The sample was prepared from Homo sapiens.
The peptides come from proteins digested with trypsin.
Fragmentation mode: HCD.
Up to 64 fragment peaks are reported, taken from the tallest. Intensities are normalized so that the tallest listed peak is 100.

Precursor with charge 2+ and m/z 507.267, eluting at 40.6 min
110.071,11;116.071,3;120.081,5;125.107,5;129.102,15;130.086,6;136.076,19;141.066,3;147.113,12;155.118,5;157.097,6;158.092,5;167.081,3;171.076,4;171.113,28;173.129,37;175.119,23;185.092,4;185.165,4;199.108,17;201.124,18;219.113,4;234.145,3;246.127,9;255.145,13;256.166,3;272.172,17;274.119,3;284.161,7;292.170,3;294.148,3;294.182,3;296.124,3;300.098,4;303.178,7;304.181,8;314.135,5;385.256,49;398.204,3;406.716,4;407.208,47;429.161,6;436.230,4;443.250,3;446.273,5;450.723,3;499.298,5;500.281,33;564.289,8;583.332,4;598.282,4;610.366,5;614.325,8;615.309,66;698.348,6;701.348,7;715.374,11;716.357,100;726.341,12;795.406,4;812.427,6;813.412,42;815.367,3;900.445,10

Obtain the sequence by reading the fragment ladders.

The precursor at m/z 507.267 with charge 2+ has a neutral mass of 1012.519 Da.

y ions, from the C-terminus, starting at water plus a proton (19.018):
y1 175.119: +156.101 = R
y2 272.172: +97.053 = P
y3 385.256: +113.084 = L/I
y4 500.281: +115.025 = a mass that would fit D
y5 615.309: +115.028 = D
y6 716.357: +101.048 = T
y7 813.412: +97.055 = P
y8 900.445: +87.033 = S
MH+ exceeds the last y ion by 113.08, corresponding to L/I

That gives LSPTD<115.025>LPR; these steps do not settle the rest. Mass does not tell L from I, so L stands for either.

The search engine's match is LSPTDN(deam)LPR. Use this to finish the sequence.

- N(deam): calculated 115.027, observed 115.025
Its calculated mass is 1012.519 Da, and the precursor gives 1012.519.

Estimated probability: 99%
Marked peaks: 157.097 int(SP-CO) | 158.092 y1-NH3 | 167.081 int(SP-H2O) | 171.113 int(PT-CO) | 173.129 a2 | 175.119 y1 | 185.092 int(SP) | 199.108 int(PT) | 201.124 b2 | 255.145 y2-NH3 | 272.172 y2 | 296.124 int(PTD-H2O) | 314.135 int(PTD) | 385.256 y3 | 398.204 y7-H2O++ | 407.208 y7++ | 429.161 int(PTDN(deam)) | 450.723 y8++ | 500.281 y4 | 598.282 y5-NH3 | 615.309 y5 | 698.348 y6-H2O | 716.357 y6 | 795.406 y7-H2O | 813.412 y7 | 900.445 y8